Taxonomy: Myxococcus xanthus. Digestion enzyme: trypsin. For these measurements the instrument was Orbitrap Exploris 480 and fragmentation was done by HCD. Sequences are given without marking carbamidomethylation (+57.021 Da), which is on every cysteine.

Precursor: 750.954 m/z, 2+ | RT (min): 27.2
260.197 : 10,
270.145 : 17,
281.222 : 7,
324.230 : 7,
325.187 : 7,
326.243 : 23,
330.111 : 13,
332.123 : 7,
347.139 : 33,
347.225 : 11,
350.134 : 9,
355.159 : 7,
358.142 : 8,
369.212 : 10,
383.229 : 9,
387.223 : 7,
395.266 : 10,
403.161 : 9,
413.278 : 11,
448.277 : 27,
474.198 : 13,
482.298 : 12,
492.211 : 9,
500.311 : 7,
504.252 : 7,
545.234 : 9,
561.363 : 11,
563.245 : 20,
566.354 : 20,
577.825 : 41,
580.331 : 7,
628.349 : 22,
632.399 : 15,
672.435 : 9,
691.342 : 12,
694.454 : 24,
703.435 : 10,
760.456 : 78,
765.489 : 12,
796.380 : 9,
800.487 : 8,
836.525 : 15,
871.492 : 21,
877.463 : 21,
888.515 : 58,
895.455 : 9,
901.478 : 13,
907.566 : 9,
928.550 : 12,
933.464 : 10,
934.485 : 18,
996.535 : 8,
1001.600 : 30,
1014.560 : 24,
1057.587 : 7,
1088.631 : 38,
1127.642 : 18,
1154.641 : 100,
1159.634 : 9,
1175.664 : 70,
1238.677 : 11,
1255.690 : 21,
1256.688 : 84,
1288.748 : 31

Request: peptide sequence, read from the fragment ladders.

Converting the precursor at m/z 750.954 (2+) to neutral mass gives 1499.893 Da.

Stepping through the y ions from the C-terminus, beginning from water plus a proton (19.018):
y ion 448.277: +429.259 = residues not identified by this step
y ion 561.363: +113.086 = L/I
y ion 632.399: +71.036 = A
y ion 703.435: +71.036 = A
y ion 760.456: +57.021 = G
y ion 888.515: +128.059 = Q
y ion 1001.600: +113.085 = L/I
y ion 1088.631: +87.031 = S
y ion 1175.664: +87.033 = S
y ion 1288.748: +113.084 = L/I
End of the y ladder to MH+: 212.15 = tentatively L/I + V, order unknown

b series, reading in from the N-terminus, initial value a proton (1.007):
b ion 326.243: +325.236 = residues not identified by this step
b ion 413.278: +87.035 = S
b ion 500.311: +87.033 = S

These singly charged ions give only part of the sequence: [212.15]LSSLQGAAL[429.259]. Leu and Ile weigh the same, so both are written L.

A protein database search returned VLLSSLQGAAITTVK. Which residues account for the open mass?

VL accounts for the 212.15 gap (calc. 212.152).
TTVK accounts for the 429.259 gap (calc. 429.259).
Calculated mass 1499.892 Da; observed 1499.893 Da.

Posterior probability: 99%
Peak assignments: b3 at 326.243; int. AITT at 387.223; b4-18 at 395.266; b4 at 413.278; y4 at 448.277; b5-18 at 482.298; b5 at 500.311; y5 at 561.363; y6 at 632.399; y7 at 703.435; y8 at 760.456; y9-17 at 871.492; y9 at 888.515; y10 at 1001.600; y11 at 1088.631; y12 at 1175.664; y13 at 1288.748